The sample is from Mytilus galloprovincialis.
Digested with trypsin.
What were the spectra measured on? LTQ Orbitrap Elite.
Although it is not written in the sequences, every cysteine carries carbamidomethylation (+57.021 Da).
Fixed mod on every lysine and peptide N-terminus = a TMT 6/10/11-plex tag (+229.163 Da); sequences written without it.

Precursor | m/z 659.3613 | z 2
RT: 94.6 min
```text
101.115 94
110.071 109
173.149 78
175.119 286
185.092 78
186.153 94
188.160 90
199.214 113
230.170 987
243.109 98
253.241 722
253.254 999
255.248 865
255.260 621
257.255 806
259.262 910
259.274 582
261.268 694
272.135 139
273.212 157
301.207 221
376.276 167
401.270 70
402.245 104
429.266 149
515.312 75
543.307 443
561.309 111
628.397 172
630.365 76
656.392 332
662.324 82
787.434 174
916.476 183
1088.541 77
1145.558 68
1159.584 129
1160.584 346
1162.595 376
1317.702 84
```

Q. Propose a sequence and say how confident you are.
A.
1) AQNLMELNR (confidence 99%)

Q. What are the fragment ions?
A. y(1) 175.119 | y(3) 402.245 | y(5) 662.324 | b(1) 301.207 | b(2) 429.266 | b(3) 543.307 | b(4) 656.392 | b(5) 787.434 | b(6) 916.476 | y(2)-NH3 272.135 | a(1) 273.212 | a(2) 401.270 | a(3) 515.312 | a(4) 628.397 | cleaved tag 230.170

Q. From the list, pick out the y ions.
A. y1, y3 and y5.

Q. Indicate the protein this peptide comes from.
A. Protein PET117 homolog, mitochondrial (MGAL_10B073254, A0A8B6EB91), residues 49 to 57.